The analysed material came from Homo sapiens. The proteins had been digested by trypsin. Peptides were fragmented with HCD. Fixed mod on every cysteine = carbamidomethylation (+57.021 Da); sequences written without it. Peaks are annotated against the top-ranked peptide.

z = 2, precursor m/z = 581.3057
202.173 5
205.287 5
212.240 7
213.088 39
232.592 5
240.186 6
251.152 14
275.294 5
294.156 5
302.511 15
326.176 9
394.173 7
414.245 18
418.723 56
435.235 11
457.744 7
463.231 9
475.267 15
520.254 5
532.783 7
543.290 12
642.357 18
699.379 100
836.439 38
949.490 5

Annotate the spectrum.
{"y4": 414.245, "y5 +E": 543.290, "y6 +V": 642.357, "y7 +G": 699.379, "y8 +H": 836.439, "y8++": 418.723, "y9++ +I": 475.267, "y10++ +D": 532.783, "b2 +PD": 213.088, "b3 +I": 326.176, "b4 +H": 463.231, "b5 +G": 520.254, "a4": 435.235, "internal-IH": 251.152, "internal-HGV": 294.156}

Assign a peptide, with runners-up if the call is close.
PDIHGVEAPAR (99%)

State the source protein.
Dystroglycan 1 (DAG1, Q14118), residues 272 to 282.

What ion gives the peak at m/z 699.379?
You are looking at y7 at m/z 699.379, which corresponds to the last 7 residues (GVEAPAR), charge 1+.